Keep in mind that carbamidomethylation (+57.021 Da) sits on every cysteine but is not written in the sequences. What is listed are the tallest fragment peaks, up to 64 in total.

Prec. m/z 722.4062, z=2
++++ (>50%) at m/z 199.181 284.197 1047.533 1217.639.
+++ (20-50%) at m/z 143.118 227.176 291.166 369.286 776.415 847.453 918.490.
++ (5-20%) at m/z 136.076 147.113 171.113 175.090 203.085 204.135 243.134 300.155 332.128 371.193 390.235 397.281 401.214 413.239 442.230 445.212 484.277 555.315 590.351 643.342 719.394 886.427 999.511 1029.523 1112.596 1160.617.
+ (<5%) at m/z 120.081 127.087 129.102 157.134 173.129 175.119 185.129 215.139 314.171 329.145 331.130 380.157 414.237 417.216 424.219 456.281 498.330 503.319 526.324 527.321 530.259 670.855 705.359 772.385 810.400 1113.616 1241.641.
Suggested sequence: LIGIEAAGESIVSGK
Est. probability: 0.99
Mods: none
Calculated mass: 1442.7981 Da
Error: -0.1 ppm
Matched intensity: 78%
Bond coverage: 13 of 14
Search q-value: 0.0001
From protein: Tryptophan synthase beta chain (trpB, Q59992)
Measured neutral mass: 1442.798 Da
Residues whose order the peaks leave open: none
Ions assigned:
* 129.102 = y(1)-H2O
* 143.118 = internal-IG-CO
* 147.113 = y(1)
* 171.113 = internal-IG
* 199.181 = a(2)
* 204.135 = y(2)
* 215.139 = internal-IE-CO
* 227.176 = b(2)
* 243.134 = internal-IE
* 284.197 = b(3)
* 291.166 = y(3)
* 300.155 = internal-GIE
* 314.171 = internal-IEA
* 329.145 = internal-EAAG
* 369.286 = a(4)
* 371.193 = internal-GIEA
* 390.235 = y(4)
* 397.281 = b(4)
* 413.239 = internal-IGIE
* 498.330 = a(5)
* 503.319 = y(5)
* 526.324 = b(5)
* 590.351 = y(6)
* 719.394 = y(7)
* 776.415 = y(8)
* 847.453 = y(9)
* 918.490 = y(10)
* 1029.523 = y(11)-H2O
* 1047.533 = y(11)
* 1160.617 = y(12)
* 1217.639 = y(13)

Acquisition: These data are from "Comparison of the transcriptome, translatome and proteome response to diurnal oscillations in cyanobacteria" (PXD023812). The biological source of the sample is Synechocystis sp. PCC 6803 substr. GT-I. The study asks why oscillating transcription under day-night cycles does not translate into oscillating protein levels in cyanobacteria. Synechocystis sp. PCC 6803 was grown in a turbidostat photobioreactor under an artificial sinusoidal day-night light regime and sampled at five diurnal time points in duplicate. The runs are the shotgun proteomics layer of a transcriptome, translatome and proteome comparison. Conditions of this sample: strain: PCC 6803 substrain GT-I; material: cells; medium: BG-11; setting: turbidostat photobioreactor, artificial day-night light regime, 7% CO2. Digestion: trypsin. Instrument used: Q Exactive HF. Fragmentation used: HCD.